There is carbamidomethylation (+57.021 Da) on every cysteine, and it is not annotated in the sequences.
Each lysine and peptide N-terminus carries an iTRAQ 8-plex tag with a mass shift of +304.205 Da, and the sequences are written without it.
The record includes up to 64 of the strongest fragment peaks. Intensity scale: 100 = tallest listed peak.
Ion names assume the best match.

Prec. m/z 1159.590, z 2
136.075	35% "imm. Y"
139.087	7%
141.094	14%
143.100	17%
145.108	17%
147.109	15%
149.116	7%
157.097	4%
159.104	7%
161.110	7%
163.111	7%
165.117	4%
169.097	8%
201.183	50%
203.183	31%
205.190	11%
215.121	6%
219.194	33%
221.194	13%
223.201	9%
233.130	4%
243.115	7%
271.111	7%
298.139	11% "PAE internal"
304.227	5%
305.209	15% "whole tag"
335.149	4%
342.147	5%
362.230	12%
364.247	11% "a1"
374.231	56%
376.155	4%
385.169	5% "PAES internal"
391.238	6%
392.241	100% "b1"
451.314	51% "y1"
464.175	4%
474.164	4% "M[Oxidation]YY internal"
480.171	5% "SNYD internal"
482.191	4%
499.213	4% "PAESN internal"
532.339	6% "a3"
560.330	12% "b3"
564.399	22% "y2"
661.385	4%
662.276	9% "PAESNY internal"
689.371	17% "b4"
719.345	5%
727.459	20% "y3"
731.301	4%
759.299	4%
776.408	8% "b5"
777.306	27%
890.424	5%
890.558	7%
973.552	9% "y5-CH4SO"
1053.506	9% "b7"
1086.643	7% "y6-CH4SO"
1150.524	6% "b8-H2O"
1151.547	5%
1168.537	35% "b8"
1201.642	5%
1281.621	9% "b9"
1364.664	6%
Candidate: SPAESNYDLM[Oxidation]YYLK
How sure: 99%
Calculated monoisotopic mass: 2317.1762 Da
Observed mass: 2317.165 Da
Residues the ladder does not order: P2-A3, N6-Y7, M10-Y11

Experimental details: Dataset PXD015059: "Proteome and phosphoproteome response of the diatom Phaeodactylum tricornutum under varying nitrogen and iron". organism=Phaeodactylum tricornutum. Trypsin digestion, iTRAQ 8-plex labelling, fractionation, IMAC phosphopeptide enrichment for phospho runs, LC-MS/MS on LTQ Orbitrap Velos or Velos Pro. Recorded for this sample: material: cells. Proteins were proteolysed with trypsin. Instrument: LTQ Orbitrap Velos.